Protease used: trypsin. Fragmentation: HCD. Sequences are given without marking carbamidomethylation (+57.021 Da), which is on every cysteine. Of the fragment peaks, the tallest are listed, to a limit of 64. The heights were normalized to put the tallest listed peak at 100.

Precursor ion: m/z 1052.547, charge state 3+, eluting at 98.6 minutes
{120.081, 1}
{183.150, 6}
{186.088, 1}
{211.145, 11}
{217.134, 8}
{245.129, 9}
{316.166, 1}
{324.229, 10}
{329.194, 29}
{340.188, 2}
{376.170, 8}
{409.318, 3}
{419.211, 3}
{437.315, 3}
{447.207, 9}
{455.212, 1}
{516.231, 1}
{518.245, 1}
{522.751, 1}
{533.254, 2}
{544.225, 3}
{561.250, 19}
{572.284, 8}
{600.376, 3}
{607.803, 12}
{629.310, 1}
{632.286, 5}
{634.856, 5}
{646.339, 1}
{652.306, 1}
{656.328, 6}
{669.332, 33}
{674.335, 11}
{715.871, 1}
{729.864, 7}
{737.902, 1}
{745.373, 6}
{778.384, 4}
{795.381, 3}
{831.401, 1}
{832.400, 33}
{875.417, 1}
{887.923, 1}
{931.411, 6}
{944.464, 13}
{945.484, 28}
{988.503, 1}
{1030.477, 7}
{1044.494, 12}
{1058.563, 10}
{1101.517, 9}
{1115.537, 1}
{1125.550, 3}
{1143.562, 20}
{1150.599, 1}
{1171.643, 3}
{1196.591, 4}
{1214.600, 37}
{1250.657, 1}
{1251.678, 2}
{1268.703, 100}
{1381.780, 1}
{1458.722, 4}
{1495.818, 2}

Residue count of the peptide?
Its length is 28 residues.

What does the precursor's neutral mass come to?
Neutral mass = 3 × (m/z − 1.00728) = 3154.619 Da.

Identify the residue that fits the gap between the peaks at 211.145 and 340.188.
The difference is 129.043, which corresponds to glutamate (E), residue mass 129.043.

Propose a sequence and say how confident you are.
IPELDM[Oxidation]TEVVAPFMANIPLLLYPQDGPR (probable)

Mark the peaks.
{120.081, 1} Imm-F
{183.150, 6} a2
{186.088, 1} int(AN)
{211.145, 11} b2
{217.134, 8} int(PF-CO)
{245.129, 9} int(PF)
{316.166, 1} int(APF)
{324.229, 10} int(IPL)
{329.194, 29} y3
{340.188, 2} b3
{376.170, 8} int(PFM)
{409.318, 3} ?
{419.211, 3} ?
{437.315, 3} int(IPLL)
{447.207, 9} int(APFM)
{455.212, 1} int(PELD)
{516.231, 1} ?
{518.245, 1} ?
{522.751, 1} ?
{533.254, 2} ?
{544.225, 3} ?
{561.250, 19} int(PFMAN)
{572.284, 8} y5
{600.376, 3} int(PLLLY)
{607.803, 12} ?
{629.310, 1} ?
{632.286, 5} ?
{634.856, 5} y11++
{646.339, 1} ?
{652.306, 1} y6-NH3
{656.328, 6} ?
{669.332, 33} y6
{674.335, 11} int(PFMANI)
{715.871, 1} ?
{729.864, 7} ?
{737.902, 1} ?
{745.373, 6} ?
{778.384, 4} ?
{795.381, 3} ?
{831.401, 1} ?
{832.400, 33} y7
{875.417, 1} ?
{887.923, 1} ?
{931.411, 6} ?
{944.464, 13} ?
{945.484, 28} y8
{988.503, 1} ?
{1030.477, 7} ?
{1044.494, 12} b9
{1058.563, 10} y9
{1101.517, 9} ?
{1115.537, 1} ?
{1125.550, 3} b10-H2O
{1143.562, 20} b10
{1150.599, 1} b11-CH4SO
{1171.643, 3} y10
{1196.591, 4} b11-H2O
{1214.600, 37} b11
{1250.657, 1} ?
{1251.678, 2} y11-NH3
{1268.703, 100} y11
{1381.780, 1} y12
{1458.722, 4} b13
{1495.818, 2} y13

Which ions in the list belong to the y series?
y3, y5, y6, y7, y8, y9, y10, y11, y12 and y13.

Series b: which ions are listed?
b2, b3, b9, b10, b11 and b13.

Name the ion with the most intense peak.
For m/z 1268.703, the assignment is y11: the last 11 residues (PLLLYPQDGPR), charge 1+.

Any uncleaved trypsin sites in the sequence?
None present.